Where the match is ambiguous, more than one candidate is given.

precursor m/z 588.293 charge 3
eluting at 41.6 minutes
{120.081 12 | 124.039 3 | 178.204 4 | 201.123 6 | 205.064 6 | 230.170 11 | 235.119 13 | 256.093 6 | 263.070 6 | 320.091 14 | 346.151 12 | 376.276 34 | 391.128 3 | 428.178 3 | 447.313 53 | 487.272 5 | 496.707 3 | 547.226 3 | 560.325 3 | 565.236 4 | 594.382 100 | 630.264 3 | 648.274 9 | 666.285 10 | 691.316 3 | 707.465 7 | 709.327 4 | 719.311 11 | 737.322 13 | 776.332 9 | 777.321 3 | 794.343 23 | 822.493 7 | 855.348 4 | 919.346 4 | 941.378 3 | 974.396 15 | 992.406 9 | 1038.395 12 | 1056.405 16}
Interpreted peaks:
* 594.382 = y3
* 447.313 = y2
* 376.276 = y1
* 794.343 = b8
* 1056.405 = b10
* 320.091 = GM[Oxidation]D internal
* 235.119 = b2
* 737.322 = b7
* 120.081 = imm(F)
* 346.151 = b3-H2O
* 1038.395 = b10-H2O
* 719.311 = b7-H2O
* 230.170 = tag ion
* 666.285 = b6
* 992.406 = b10-CH4SO
* 776.332 = b8-H2O
* 648.274 = b6-H2O
* 822.493 = y5
* 707.465 = y4
* 205.064 = GM[Oxidation] internal
* 263.070 = M[Oxidation]D internal
* 565.236 = b5
* 709.327 = a7
* 777.321 = b8-NH3
* 941.378 = b9
* 428.178 = PESN internal
* 547.226 = b5-H2O
* 391.128 = AGM[Oxidation]D internal
Match: HPESNTAGM[Oxidation]DIFAK[TMT6plex]
Confidence: 0.99
Not ruled out: none close
Modified residues: oxidation on M9 and a TMT 6/10/11-plex tag on K14
Elemental formula: C73[13C]4H120N19[15N]O25S
Monoisotopic mass: 1761.8559 Da
Share of listed intensity explained: 87%
Bond coverage: 10 of 13
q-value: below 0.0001
Protein: Chloride intracellular channel protein 4 (Clic4, Q9QYB1)
Protein's organism: Mus musculus
Stretches of unproven order: H1-P2, E3-N5

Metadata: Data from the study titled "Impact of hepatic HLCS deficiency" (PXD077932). The sample was taken from Mus musculus. Conditions of this sample: run type: fraction series; material: liver; genotype: Hlcs floxed; time: 24 h fasted; tmt mix: eGFP-injected control and iCre-injected Hlcs liver knockout; fraction: 20. The sample was digested using trypsin. The measurements used Orbitrap Fusion Lumos as the mass spectrometer and HCD for fragmentation.